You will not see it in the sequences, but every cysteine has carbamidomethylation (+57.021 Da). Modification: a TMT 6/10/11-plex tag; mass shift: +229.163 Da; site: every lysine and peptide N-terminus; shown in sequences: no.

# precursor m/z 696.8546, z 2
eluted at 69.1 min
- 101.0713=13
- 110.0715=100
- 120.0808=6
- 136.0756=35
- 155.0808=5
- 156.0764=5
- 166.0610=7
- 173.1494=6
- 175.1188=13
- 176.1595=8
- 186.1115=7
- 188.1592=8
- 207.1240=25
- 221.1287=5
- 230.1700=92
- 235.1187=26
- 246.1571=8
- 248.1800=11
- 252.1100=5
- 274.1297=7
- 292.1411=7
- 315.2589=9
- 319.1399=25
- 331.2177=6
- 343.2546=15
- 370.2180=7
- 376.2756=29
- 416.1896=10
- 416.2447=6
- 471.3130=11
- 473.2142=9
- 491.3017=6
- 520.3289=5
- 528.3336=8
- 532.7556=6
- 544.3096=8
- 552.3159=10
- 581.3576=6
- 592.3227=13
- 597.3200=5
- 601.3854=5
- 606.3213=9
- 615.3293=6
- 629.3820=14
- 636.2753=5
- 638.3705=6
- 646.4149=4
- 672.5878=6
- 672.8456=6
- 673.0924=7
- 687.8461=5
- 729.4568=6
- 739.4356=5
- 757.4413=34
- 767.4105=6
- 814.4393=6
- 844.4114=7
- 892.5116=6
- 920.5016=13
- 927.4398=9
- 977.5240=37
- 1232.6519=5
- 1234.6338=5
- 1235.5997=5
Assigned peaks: 319.1399 [y2 +HY], 416.1896 [y3 +P], 473.2142 [y4 +G], 636.2753 [y5 +Y], 343.2546 [b1 +L], 471.3130 [b2 +Q], 528.3336 [b3 +G], 629.3820 [b4 +T], 757.4413 [b5 +Q], 920.5016 [b6 +Y], 977.5240 [b7 +G], 606.3213 [b9(2+) +PH], 739.4356 [b5-H2O], 597.3200 [b9-H2O(2+)], 315.2589 [a1], 601.3854 [a4], 892.5116 [a6], 155.0808 [int. GP], 207.1240 [int. PH-CO], 235.1187 [int. PH], 292.1411 [int. GPH], 101.0713 [imm. Q], 110.0715 [imm. H], 136.0756 [imm. Y], 230.1700 [intact tag]
Candidate sequences: {"LQGTQYGPHY": "fairly confident, 90%"}
Calculated mass: 1391.7037 Da | Mass error: -6.5 ppm | Matched intensity: 65% | Backbone bonds with an ion: 9 of 9 | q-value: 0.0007 | Observed mass: 1391.695 Da | Order not fixed by the main ion series: none

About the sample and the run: Sampled organism(s): Canis lupus familiaris. Experimental condition: material: cerebrospinal fluid. Proteolytic enzyme: trypsin. Spectra were acquired on Q Exactive Plus.